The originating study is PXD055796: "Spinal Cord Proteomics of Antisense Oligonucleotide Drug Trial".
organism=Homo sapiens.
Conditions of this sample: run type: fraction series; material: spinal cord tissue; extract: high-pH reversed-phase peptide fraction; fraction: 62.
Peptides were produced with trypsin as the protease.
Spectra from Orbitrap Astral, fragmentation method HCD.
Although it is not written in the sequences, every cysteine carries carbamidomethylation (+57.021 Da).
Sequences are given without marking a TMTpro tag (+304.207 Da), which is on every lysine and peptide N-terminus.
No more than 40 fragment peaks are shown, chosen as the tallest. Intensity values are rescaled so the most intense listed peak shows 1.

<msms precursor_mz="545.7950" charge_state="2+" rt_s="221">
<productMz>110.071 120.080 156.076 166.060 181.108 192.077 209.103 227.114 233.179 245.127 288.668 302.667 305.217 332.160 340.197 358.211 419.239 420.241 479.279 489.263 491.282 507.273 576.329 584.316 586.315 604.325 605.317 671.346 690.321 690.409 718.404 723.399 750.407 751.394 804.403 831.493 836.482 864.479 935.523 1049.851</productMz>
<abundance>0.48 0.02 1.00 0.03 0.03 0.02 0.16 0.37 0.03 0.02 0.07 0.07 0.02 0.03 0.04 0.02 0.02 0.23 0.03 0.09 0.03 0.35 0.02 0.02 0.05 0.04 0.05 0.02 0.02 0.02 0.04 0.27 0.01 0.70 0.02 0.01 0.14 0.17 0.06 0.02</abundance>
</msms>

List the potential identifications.
DSPFIAH
Estimated probability: 99%
Other contenders: none

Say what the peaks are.
ion	m/z
Imm-H	110.07
Imm-F	120.08
y1+	156.08
y2-H2O+	209.10
y2+	227.11
internal PF	245.13
tag ion	305.22
internal SPF	332.16
y3+	340.20
internal PFI	358.21
b1+	420.24
a2+	479.28
b2-H2O+	489.26
b2+	507.27
a3+	576.33
y5+	584.32
b3-H2O+	586.32
b3+	604.33
y6+	671.35
a4+	723.40
b4+	751.39
a5+	836.48
b5+	864.48
b6+	935.52

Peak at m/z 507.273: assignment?
You are looking at b2+ at m/z 507.273, which corresponds to the first 2 residues (DS), charge 1+.

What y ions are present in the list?
y1, y2, y3, y5 and y6.

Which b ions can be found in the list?
b1, b2, b3, b4, b5 and b6.